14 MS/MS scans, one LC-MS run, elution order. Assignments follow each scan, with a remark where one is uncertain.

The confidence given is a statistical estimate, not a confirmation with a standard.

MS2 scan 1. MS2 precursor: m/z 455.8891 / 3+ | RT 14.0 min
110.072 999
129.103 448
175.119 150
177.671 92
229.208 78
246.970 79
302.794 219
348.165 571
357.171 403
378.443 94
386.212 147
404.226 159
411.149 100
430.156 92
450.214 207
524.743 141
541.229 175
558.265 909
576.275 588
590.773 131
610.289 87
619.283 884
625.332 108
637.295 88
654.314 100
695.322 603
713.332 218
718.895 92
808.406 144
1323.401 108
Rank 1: none found

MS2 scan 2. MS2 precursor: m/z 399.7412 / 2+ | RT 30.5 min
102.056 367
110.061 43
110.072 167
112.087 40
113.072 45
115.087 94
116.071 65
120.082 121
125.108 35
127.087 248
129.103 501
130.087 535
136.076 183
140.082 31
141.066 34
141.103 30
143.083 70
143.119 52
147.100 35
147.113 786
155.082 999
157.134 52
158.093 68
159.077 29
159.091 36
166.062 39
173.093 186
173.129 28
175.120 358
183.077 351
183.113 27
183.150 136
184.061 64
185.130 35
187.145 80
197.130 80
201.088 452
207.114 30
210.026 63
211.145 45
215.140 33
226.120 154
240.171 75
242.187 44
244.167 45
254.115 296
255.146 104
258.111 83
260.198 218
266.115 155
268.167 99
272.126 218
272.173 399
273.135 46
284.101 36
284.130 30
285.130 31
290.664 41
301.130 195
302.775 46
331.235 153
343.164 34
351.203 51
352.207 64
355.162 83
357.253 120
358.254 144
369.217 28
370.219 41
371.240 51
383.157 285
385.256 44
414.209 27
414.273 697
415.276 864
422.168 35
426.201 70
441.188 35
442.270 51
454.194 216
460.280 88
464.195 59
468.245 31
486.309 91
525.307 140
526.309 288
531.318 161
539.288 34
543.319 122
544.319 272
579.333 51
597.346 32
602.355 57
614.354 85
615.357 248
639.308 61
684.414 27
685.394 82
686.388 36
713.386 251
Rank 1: IT(-18.01)AAEALK
Certainty: 85%
Not ruled out: nothing close
Peak assignments:
ion	m/z
y1	147.113
y2	260.198
y3	331.235
y4	460.280
y5	531.318
y6	602.355
y7	685.394
b2	197.130
b3	268.167
b5	468.245
b6	539.288
y1-H2O	129.103
y1-NH3	130.087
y2-H2O	242.187
y4-H2O	442.270
a3	240.171
immonium E	102.056

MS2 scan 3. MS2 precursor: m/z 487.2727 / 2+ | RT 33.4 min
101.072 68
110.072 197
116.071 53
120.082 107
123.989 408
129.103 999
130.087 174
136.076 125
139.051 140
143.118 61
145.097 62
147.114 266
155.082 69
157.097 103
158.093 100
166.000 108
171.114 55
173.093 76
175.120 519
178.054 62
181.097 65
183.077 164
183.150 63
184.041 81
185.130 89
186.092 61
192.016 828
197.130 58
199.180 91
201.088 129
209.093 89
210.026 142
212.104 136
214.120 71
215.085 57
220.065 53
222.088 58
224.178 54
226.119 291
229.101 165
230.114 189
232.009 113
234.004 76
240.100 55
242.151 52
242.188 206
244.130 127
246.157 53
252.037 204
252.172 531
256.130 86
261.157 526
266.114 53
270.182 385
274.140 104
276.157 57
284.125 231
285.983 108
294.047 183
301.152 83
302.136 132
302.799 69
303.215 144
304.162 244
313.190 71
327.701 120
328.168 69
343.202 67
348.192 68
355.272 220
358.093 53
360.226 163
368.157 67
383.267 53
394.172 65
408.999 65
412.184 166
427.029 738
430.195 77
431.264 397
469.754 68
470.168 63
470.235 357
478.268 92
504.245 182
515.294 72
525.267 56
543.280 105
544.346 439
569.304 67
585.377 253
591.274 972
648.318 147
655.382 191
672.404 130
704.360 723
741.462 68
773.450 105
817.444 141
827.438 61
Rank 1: (+27.99)-TATQLAVNK
Certainty: 90%
Not ruled out: nothing close
Peak assignments:
ion	m/z
y1	147.114
y2	261.157
y3	360.226
y4	431.264
y5	544.346
y6	672.404
y7	773.450
b2	201.088
b3	302.136
b4	430.195
b5	543.280
y1-H2O	129.103
y1-NH3	130.087
y2-NH3	244.130
y3-NH3	343.202
y6-NH3	655.382
b2-H2O	183.077
b3-H2O	284.125
b4-H2O	412.184
b5-H2O	525.267
a2	173.093
a3	274.140
p-H2O²⁺	478.268
int. ATQ	301.152
int. QLA	313.190
immonium Q	101.072

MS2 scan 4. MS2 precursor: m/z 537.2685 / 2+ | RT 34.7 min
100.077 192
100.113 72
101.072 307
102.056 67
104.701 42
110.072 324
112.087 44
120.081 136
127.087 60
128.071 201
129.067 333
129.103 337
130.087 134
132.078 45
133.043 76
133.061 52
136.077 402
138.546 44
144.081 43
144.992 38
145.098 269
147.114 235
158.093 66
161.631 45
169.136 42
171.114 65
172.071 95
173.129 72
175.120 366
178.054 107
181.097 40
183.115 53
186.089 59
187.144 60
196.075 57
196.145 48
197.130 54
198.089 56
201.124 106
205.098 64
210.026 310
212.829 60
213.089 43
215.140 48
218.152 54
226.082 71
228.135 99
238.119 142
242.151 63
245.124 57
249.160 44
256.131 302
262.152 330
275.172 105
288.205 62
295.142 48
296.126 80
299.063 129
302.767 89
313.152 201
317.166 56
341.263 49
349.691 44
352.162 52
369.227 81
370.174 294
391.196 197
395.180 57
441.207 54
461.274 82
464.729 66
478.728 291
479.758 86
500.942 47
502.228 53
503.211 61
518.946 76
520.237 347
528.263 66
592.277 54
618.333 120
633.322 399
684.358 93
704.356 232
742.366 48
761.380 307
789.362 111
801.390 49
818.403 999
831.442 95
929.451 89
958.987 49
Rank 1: (+27.99)-VQGGALEESR
Certainty: 90%
Not ruled out: nothing close
Peak assignments:
ion	m/z
y1	175.120
y2	262.152
y3	391.196
y4	520.237
y5	633.322
y5²⁺	317.166
y6	704.356
y7	761.380
y8	818.403
b1	128.071
b2	256.131
b3	313.152
b4	370.174
b5	441.207
y1-NH3	158.093
y2-NH3	245.124
y4-H2O	502.228
y4-NH3	503.211
y9-H2O²⁺	464.729
b2-H2O	238.119
b3-H2O	295.142
b3-NH3	296.126
b4-H2O	352.162
a1	100.077
a2	228.135
p-H2O²⁺	528.263
int. GA	129.067
int. QG	186.089
int. GAL	242.151
immonium Q	101.072
immonium E	102.056
immonium R-NH3	112.087

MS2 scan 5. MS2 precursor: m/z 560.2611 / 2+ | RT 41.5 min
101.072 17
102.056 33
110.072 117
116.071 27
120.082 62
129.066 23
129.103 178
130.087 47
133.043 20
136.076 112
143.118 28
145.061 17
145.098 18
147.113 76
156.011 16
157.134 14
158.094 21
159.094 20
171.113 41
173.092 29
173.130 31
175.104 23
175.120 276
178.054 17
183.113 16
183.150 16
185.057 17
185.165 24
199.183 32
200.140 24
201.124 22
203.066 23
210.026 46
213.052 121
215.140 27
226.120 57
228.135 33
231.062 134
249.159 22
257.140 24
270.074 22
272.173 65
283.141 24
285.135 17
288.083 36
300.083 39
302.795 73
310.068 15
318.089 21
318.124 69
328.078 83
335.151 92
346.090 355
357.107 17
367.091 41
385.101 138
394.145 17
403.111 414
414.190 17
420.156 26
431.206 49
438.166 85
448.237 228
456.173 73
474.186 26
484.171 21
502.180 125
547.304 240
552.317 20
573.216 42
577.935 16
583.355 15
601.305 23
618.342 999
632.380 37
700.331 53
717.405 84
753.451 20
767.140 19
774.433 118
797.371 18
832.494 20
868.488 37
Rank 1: (+27.99)-SDDGVAVIC(+57.02)R
Certainty: 90%
Not ruled out: nothing close
Peak assignments:
ion	m/z
y1	175.120
y2	335.151
y3	448.237
y4	547.304
y5	618.342
y6	717.405
y7	774.433
b2	231.062
b3	346.090
b4	403.111
b5	502.180
b6	573.216
y1-NH3	158.094
y2-NH3	318.124
y3-NH3	431.206
b2-H2O	213.052
b3-H2O	328.078
b4-H2O	385.101
b5-H2O	484.171
a2	203.066
a5	474.186
int. VA-CO	143.118
int. VA	171.113
int. GVA	228.135
int. DDG	288.083
immonium C(cam)	133.043

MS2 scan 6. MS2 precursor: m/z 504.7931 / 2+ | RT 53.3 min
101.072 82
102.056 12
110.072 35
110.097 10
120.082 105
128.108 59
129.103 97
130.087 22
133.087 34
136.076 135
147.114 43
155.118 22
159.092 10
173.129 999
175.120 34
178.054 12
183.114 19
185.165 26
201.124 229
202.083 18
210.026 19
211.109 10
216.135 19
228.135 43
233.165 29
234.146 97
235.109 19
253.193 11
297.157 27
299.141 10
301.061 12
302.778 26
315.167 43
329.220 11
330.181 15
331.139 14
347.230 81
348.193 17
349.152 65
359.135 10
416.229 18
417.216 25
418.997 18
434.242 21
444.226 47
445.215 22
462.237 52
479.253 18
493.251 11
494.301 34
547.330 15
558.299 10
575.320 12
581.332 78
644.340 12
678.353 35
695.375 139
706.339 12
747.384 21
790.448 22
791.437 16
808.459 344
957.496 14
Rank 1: TVLNSFLSK
Certainty: 99%
Not ruled out: nothing close
Peak assignments:
ion	m/z
y1	147.114
y2	234.146
y3	347.230
y4	494.301
y5	581.332
y6	695.375
y6²⁺	348.193
y7	808.459
b2	201.124
y1-H2O	129.103
y1-NH3	130.087
y2-H2O	216.135
y3-H2O	329.220
y6-NH3	678.353
y7-H2O	790.448
y7-NH3	791.437
b2-H2O	183.114
b6-H2O	644.340
a2	173.129
int. NS	202.083
int. LN	228.135
int. SF	235.109
int. LNS-H2O	297.157
int. LNS	315.167
int. NSF-H2O	331.139
int. NSF	349.152
int. LNSF	462.237
immonium F	120.082

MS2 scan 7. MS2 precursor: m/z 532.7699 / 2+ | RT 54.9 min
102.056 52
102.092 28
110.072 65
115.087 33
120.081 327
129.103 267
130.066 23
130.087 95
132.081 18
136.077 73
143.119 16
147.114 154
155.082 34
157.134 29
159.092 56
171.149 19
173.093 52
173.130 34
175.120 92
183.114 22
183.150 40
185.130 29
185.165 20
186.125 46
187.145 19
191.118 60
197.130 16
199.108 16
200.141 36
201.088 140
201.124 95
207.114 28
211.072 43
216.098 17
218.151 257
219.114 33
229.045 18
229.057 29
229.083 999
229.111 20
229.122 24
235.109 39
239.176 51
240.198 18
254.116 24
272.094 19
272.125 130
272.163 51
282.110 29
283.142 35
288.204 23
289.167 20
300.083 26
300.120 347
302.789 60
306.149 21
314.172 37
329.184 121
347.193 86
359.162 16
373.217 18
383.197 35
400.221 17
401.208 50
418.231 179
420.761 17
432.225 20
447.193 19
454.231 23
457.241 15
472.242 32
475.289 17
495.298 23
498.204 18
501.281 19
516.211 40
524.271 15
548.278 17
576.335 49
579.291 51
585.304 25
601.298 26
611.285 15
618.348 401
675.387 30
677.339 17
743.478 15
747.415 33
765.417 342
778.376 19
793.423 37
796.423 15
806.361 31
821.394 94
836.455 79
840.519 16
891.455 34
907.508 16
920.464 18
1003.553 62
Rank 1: (+27.99)-EAAFSLAEAK
Certainty: 85%
Not ruled out: nothing close
Peak assignments:
ion	m/z
y1	147.114
y2	218.151
y3	347.193
y4	418.231
y6	618.348
y7	765.417
y8	836.455
b2	229.083
b3	300.120
b4	447.193
y1-H2O	129.103
y1-NH3	130.087
y2-H2O	200.141
y2-NH3	201.124
y3-H2O	329.184
y4-H2O	400.221
y4-NH3	401.208
b2-H2O	211.072
b3-H2O	282.110
b5-H2O	516.211
a2	201.088
a3	272.125
int. LA-CO	157.134
int. LA	185.130
int. AF-CO	191.118
int. FS-CO	207.114
int. AF	219.114
int. FS	235.109
int. SLA	272.163
int. LAE	314.172
immonium E	102.056
immonium F	120.081

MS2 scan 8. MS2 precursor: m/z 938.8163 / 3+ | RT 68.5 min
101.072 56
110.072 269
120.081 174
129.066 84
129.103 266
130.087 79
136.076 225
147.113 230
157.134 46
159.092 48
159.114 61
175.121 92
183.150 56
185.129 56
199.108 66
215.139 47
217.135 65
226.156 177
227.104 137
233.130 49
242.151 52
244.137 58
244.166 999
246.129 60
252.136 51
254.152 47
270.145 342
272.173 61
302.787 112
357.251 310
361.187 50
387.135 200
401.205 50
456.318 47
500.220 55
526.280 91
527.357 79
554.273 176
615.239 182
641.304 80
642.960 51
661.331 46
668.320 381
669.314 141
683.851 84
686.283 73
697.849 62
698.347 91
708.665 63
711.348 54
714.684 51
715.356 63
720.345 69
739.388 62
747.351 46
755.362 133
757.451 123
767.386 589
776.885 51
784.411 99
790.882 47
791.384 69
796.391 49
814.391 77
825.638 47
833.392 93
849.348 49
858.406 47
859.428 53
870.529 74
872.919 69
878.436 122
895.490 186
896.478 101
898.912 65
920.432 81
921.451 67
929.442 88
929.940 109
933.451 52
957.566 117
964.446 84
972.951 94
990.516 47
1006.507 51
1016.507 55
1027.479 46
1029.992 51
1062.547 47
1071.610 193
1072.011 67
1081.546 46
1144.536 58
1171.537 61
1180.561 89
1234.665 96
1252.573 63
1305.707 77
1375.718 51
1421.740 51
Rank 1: (+27.99)-IQFHNVKPEC(+57.02)LDAYNSLTEAVLPK
Certainty: 90%
Not ruled out: nothing close
Peak assignments:
ion	m/z
y1	147.113
y2	244.166
y3	357.251
y4	456.318
y5	527.357
y7	757.451
y8	870.529
y9	957.566
y10	1071.610
y11	1234.665
y12	1305.707
b2	270.145
b4	554.273
b5	668.320
b6	767.386
b7	895.490
b10²⁺	641.304
b11²⁺	697.849
b12²⁺	755.362
b13²⁺	790.882
b15²⁺	929.442
b16²⁺	972.951
b19²⁺	1144.536
y1-H2O	129.103
y1-NH3	130.087
y2-H2O	226.156
b2-H2O	252.136
b15-H2O²⁺	920.432
b16-NH3²⁺	964.446
b20-NH3²⁺	1171.537
a2	242.151
a4	526.280
a6	739.388
int. PE-CO	199.108
int. LT	215.139
int. PE	227.104
int. PEC(+57.02)	387.135
int. TEAV	401.205
int. PEC(+57.02)L	500.220
int. PEC(+57.02)LDA	686.283
immonium Q	101.072
immonium H	110.072
immonium F	120.081
immonium Y	136.076
b11²⁺+i	698.347
b13²⁺+i	791.384
b15²⁺+i	929.940

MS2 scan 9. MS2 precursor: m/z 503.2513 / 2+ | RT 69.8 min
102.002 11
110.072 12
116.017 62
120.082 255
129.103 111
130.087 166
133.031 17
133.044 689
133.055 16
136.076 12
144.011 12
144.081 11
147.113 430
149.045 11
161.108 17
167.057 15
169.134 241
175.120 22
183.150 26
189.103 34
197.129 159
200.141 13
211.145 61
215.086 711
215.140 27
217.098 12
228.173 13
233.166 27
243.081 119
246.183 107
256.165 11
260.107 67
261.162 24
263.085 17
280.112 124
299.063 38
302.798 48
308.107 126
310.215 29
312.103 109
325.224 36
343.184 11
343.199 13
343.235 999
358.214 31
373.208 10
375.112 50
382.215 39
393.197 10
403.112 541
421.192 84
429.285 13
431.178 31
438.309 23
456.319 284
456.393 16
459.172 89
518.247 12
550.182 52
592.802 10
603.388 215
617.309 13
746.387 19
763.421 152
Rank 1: C(+39.99)VC(+57.02)FLPVK
Certainty: 75%
Not ruled out: nothing close
Peak assignments:
ion	m/z
y1	147.113
y2	246.183
y3	343.235
y4	456.319
y5	603.388
y6	763.421
y6²⁺	382.215
b2	243.081
b3	403.112
b4	550.182
y1-H2O	129.103
y1-NH3	130.087
y2-H2O	228.173
y3-H2O	325.224
y4-H2O	438.309
y6-NH3	746.387
a1	116.017
a2	215.086
int. PV-CO	169.134
int. LP-CO	183.150
int. PV	197.129
int. LP	211.145
int. FL-CO	233.166
int. VC(+57.02)	260.107
int. FL	261.162
int. C(+57.02)F-CO	280.112
int. C(+57.02)F	308.107
int. LPV	310.215
int. FLP	358.214
int. C(+57.02)FL	421.192
int. C(+57.02)FLP	518.247
immonium F	120.082
immonium C(cam)	133.044

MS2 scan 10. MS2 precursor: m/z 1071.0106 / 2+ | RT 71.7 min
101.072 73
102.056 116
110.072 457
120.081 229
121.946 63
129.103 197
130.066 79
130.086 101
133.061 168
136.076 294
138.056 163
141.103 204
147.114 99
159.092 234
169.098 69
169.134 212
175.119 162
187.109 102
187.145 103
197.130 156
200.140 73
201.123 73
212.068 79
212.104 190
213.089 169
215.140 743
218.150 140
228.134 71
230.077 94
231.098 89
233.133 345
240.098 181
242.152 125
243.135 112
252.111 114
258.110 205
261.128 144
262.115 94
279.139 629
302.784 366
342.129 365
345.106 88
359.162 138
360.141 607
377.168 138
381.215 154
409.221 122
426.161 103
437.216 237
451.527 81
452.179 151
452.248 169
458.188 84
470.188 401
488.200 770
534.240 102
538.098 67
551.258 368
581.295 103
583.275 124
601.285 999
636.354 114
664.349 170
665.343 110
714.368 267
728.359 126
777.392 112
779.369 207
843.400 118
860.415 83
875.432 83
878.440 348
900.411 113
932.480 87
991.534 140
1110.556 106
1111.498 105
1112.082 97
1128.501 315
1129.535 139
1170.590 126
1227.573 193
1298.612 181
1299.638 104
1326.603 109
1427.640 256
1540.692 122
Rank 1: (+27.99)-TTEQLIEAVNNGDFEAYAK
Certainty: 90%
Not ruled out: nothing close
Peak assignments:
ion	m/z
y1	147.114
y2	218.150
y3	381.215
y4	452.248
y5	581.295
y6	728.359
y8	900.411
y10	1128.501
y11	1227.573
y13	1427.640
b2	231.098
b3	360.141
b4	488.200
b5	601.285
b6	714.368
b7	843.400
b12	1298.612
y1-H2O	129.103
y1-NH3	130.086
y2-H2O	200.140
y2-NH3	201.123
b2-H2O	213.089
b3-H2O	342.129
b4-H2O	470.188
b5-H2O	583.275
a1	102.056
immonium Q	101.072
immonium F	120.081
immonium Y	136.076

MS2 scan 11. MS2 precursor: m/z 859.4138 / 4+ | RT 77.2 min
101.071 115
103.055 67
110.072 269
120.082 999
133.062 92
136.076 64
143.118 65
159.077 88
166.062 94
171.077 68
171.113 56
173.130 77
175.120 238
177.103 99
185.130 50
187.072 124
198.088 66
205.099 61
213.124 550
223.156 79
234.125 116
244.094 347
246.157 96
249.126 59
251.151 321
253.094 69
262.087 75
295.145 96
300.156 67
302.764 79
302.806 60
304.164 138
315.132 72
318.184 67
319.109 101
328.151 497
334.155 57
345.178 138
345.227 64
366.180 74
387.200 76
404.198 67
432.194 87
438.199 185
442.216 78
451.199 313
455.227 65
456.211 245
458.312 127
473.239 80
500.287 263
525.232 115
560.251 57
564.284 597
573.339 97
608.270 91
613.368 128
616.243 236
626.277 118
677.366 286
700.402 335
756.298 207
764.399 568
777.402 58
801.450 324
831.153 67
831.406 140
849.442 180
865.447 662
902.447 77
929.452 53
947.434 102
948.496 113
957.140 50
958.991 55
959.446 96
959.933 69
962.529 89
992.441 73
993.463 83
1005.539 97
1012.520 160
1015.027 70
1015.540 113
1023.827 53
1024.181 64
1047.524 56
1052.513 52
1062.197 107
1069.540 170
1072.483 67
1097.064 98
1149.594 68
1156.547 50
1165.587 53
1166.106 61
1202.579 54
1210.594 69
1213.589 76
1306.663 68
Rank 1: (+27.99)-LADQC(+57.02)TGLQGFLVFHSFGGGTGSGFTSLLM(+15.99)ER
Certainty: 90%
Not ruled out: nothing close
Peak assignments:
ion	m/z
y1	175.120
y2	304.164
y3	451.199
y4	564.284
y5	677.366
y6	764.399
y7	865.447
y8	1012.520
y9	1069.540
y11	1213.589
y23²⁺	1210.594
b2	213.124
b3	328.151
b4	456.211
b5	616.243
b10	1072.483
y3-CH4SO	387.200
y4-CH4SO	500.287
y5-CH4SO	613.368
y6-CH4SO	700.402
y7-CH4SO	801.450
y9-CH4SO	1005.539
y9-NH3	1052.513
y11-CH4SO	1149.594
y19-H2O²⁺	993.463
b4-H2O	438.199
b7-H2O	756.298
a2	185.130
a3	300.156
int. GL-CO	143.118
int. TG	159.077
int. GL	171.113
int. GF-CO	177.103
int. AD	187.072
int. GF	205.099
int. DQ	244.094
int. FT	249.126
int. C(+57.02)T	262.087
int. ADQ	315.132
int. GFL	318.184
int. C(+57.02)TG	319.109
int. C(+57.02)TGL	432.194
immonium Q	101.071
immonium H	110.072
immonium F	120.082

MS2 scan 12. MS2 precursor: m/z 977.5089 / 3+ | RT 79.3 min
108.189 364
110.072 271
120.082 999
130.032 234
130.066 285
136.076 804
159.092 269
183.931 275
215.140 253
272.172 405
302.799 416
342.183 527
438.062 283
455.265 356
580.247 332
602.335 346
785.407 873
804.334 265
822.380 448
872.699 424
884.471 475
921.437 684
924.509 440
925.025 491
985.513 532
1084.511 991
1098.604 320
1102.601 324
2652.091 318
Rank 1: (+27.99)-AHQNTLEVYPPFLFFLTVGGVYHPR
Certainty: 25%
Not ruled out: AHQNT(+27.99)LEVYPPFLFFLTVGGVYHPR - 5%
Peak assignments, taking the likeliest candidate:
ion	m/z
y2	272.172
y7	785.407
y8	884.471
y9	985.513
y10	1098.604
b5	580.247
b7	822.380
b8	921.437
b9	1084.511
int. TL	215.140
int. PPF	342.183
int. PPFL	455.265
int. PPFLF	602.335
immonium H	110.072
immonium F	120.082
immonium Y	136.076

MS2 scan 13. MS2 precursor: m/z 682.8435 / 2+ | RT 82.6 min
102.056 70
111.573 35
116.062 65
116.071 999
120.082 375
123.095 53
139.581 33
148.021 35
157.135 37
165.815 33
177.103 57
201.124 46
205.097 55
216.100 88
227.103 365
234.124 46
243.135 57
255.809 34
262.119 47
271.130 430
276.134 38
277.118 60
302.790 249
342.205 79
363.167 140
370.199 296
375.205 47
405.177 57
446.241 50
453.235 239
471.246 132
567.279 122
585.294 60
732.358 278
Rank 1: (+27.99)-EIVTNFLAGFEP
Certainty: 90%
Not ruled out: nothing close
Peak assignments:
ion	m/z
y1	116.071
b2	271.130
b3	370.199
b4	471.246
b5	585.294
b6	732.358
y2-H2O	227.103
b4-H2O	453.235
b5-H2O	567.279
a2	243.135
a3	342.205
int. GF-CO	177.103
int. VT	201.124
int. GF	205.097
int. TN	216.100
int. NF-CO	234.124
int. NF	262.119
int. AGF	276.134
int. FE	277.118
int. TNF	363.167
int. NFL	375.205
int. AGFE	405.177
int. NFLA	446.241
immonium E	102.056
immonium F	120.082

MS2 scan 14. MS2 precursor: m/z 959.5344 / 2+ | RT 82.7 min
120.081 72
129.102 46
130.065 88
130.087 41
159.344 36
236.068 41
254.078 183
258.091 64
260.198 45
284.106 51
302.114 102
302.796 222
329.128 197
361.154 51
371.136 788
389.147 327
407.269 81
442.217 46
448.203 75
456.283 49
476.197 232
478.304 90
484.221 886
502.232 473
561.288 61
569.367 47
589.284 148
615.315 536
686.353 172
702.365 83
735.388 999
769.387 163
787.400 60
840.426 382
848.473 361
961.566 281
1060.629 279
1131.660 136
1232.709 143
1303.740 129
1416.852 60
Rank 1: (+27.99)-SWSIIATAVLLPC(+57.02)AFLK
Certainty: 90%
Not ruled out: nothing close
Peak assignments:
ion	m/z
y2	260.198
y3	407.269
y4	478.304
y6	735.388
y7	848.473
y8	961.566
y9	1060.629
y10	1131.660
y11	1232.709
y12	1303.740
b2	302.114
b3	389.147
b4	502.232
b5	615.315
b6	686.353
b7	787.400
y1-H2O	129.102
y1-NH3	130.087
b2-H2O	284.106
b3-H2O	371.136
b4-H2O	484.221
b7-H2O	769.387
b8-H2O	840.426
a3	361.154
int. PC(+57.02)	258.091
int. PC(+57.02)A	329.128
int. LPC(+57.02)A	442.217
int. PC(+57.02)AF	476.197
int. PC(+57.02)AFL	589.284
immonium F	120.081

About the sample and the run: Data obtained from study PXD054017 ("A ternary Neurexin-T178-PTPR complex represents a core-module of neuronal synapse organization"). The study covers Mus musculus and Rattus norvegicus. Proteins were subjected to digestion with trypsin. Fragmentation technique: HCD.